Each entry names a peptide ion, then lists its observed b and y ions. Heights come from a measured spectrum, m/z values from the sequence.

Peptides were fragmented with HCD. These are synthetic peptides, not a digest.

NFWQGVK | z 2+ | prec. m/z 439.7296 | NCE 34
-----
147.113: 63.5 <y1>
246.181: 7.5 <y2>
262.119: 21.8 <b2>
303.203: 68.3 <y3>
431.261: 43.3 <y4>
617.341: 100.0 <y5>
764.409: 29.6 <y6>
-----

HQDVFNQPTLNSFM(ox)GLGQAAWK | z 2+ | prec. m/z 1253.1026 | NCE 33
-----
147.113: 35.7 <y1>
266.125: 61.8 <b2>
333.192: 58.8 <y2>
381.152: 70.3 <b3>
404.229: 23.8 <y3>
475.266: 36.5 <y4>
480.220: 100.0 <b4>
603.325: 23.9 <y5>
627.289: 32.1 <b5>
660.346: 31.4 <y6>
741.331: 45.8 <b6>
830.452: 48.3 <y8>
869.390: 94.2 <b7>
882.941: 22.2 <y16 2+>
-----

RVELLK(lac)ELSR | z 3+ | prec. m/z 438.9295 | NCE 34
-----
175.119: 34.5 <y1>
256.177: 4.1 <b2>
262.151: 21.3 <y2>
352.701: 4.1 <y5 2+>
375.235: 45.9 <y3>
385.219: 69.1 <b3>
498.303: 65.5 <b4>
504.278: 100.0 <y4>
611.388: 46.4 <b5>
704.394: 69.7 <y5>
811.504: 6.2 <b6>
817.478: 5.3 <y6>
940.546: 2.5 <b7>
-----

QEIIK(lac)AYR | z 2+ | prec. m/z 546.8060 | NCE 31
-----
175.119: 32.2 <y1>
258.108: 28.9 <b2>
305.171: 10.8 <y4 2+>
338.182: 20.3 <y2>
361.713: 21.4 <y5 2+>
371.193: 10.0 <b3>
409.219: 64.5 <y3>
418.255: 0.9 <y6 2+>
459.750: 1.1 <b7 2+>
609.336: 100.0 <y4>
722.420: 74.2 <y5>
755.430: 0.2 <b6>
835.504: 60.6 <y6>
964.546: 10.2 <y7>
-----

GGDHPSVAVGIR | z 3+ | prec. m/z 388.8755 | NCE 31
-----
115.050: 4.0 <b2>
175.119: 66.1 <y1>
184.072: 2.3 <b4 2+>
222.650: 4.5 <y4 2+>
288.203: 21.4 <y2>
325.648: 2.7 <b7 2+>
345.224: 100.0 <y3>
367.136: 7.3 <b4>
410.701: 0.9 <b9 2+>
439.212: 0.7 <b10 2+>
444.293: 49.6 <y4>
464.189: 1.1 <b5>
515.330: 41.3 <y5>
525.788: 0.5 <y10 2+>
551.221: 13.0 <b6>
650.289: 20.9 <b7>
721.326: 38.1 <b8>
798.483: 6.4 <y8>
-----

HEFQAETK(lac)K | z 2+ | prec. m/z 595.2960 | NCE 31
-----
147.113: 50.2 <y1>
267.109: 100.0 <b2>
307.140: 1.0 <b5 2+>
347.229: 22.6 <y2>
388.711: 1.1 <y6 2+>
414.177: 8.9 <b3>
448.277: 23.7 <y3>
522.243: 5.0 <b8 2+>
526.767: 2.3 <y8 2+>
542.236: 6.9 <b4>
613.273: 6.2 <b5>
648.356: 12.0 <y5>
742.315: 11.4 <b6>
776.415: 5.4 <y6>
843.363: 7.2 <b7>
923.483: 82.8 <y7>
1043.479: 8.3 <b8>
1052.526: 30.5 <y8>
-----

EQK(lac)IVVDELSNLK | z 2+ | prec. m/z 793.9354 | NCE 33
-----
147.113: 13.8 <y1>
258.108: 12.0 <b2>
260.197: 9.5 <y2>
374.240: 7.4 <y3>
458.225: 36.5 <b3>
461.272: 20.8 <y4>
507.261: 4.9 <b8 2+>
574.356: 9.0 <y5>
703.398: 14.1 <y6>
818.425: 38.6 <y7>
917.494: 53.4 <y8>
1016.562: 100.0 <y9>
1129.646: 39.2 <y10>
1329.762: 15.2 <y11>
-----